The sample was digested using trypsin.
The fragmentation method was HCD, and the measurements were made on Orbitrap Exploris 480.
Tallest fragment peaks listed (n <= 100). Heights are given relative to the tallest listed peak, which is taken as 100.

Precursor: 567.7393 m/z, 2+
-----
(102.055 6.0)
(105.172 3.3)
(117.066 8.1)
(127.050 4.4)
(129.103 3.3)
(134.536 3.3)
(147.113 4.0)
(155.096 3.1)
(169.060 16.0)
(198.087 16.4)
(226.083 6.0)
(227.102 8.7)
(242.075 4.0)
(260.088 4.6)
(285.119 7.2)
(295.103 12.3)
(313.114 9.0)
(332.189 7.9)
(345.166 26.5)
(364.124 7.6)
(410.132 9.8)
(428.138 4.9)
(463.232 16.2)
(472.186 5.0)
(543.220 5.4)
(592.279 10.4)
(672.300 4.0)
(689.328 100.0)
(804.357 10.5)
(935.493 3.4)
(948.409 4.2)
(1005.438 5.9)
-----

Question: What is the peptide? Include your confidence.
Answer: EGGSDPEMNAK (0.99)

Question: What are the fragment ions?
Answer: 147.113 (y1); 332.189 (y3); 463.232 (y4); 592.279 (y5); 689.328 (y6); 345.166 (y6++); 804.357 (y7); 948.409 (y9); 1005.438 (y10); 129.103 (y1-H2O); 672.300 (y6-NH3); 169.060 (b2-H2O); 226.083 (b3-H2O); 313.114 (b4-H2O); 428.138 (b5-H2O); 102.055 (a1); 227.102 (internal-PE); 260.088 (internal-GSD); 472.186 (internal-PEMN); 543.220 (internal-PEMNA)